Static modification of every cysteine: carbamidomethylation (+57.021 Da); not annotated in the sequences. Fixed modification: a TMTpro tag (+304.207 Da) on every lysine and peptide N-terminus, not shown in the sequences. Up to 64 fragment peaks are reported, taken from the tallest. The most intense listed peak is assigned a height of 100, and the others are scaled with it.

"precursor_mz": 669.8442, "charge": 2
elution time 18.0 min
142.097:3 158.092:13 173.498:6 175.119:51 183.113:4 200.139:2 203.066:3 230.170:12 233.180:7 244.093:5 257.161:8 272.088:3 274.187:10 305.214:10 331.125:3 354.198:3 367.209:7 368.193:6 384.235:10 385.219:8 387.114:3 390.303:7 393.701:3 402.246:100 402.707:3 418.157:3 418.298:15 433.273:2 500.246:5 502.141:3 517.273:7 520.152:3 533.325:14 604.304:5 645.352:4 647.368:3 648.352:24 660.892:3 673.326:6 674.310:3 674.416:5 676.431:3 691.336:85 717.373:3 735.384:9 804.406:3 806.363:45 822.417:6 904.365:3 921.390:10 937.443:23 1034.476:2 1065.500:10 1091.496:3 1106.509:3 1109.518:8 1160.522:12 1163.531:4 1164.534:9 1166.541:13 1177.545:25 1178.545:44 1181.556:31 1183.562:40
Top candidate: LDDSSDQVR
ID confidence: 0.99
Modified residues: only the fixed ones | Chemical formula: C48[13C]7H92N14[15N]2O22 | Calculated monoisotopic mass: 1337.6748 Da | Precursor error: -0.7 ppm | Bond coverage: 8 of 8 | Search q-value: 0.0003 | Source protein: Ankyrin-3 (Ank3, O70511) | Position in protein: 2472-2480 | Species: Rattus norvegicus | Precursor neutral mass: 1337.674 Da | Stretches of unproven order: none
Peaks accounted for:
* 158.092 = y1-NH3
* 175.119 = y1
* 203.066 = int DS
* 244.093 = int DQ
* 257.161 = y2-NH3
* 274.187 = y2
* 305.214 = intact tag
* 331.125 = int SDQ
* 384.235 = y3-H2O
* 385.219 = y3-NH3
* 390.303 = a1
* 402.246 = y3
* 418.157 = int SSDQ
* 418.298 = b1
* 500.246 = y4-NH3
* 517.273 = y4
* 533.325 = b2
* 604.304 = y5
* 648.352 = b3
* 673.326 = y6-H2O
* 674.310 = y6-NH3
* 691.336 = y6
* 717.373 = b4-H2O
* 735.384 = b4
* 804.406 = b5-H2O
* 806.363 = y7
* 822.417 = b5
* 904.365 = y8-NH3
* 921.390 = y8
* 937.443 = b6
* 1065.500 = b7

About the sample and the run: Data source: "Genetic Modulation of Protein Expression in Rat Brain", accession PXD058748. Origin (species): Rattus norvegicus. The sample: material: whole brain. The proteins underwent trypsin digestion. Instrument = Orbitrap Fusion; fragmentation = HCD.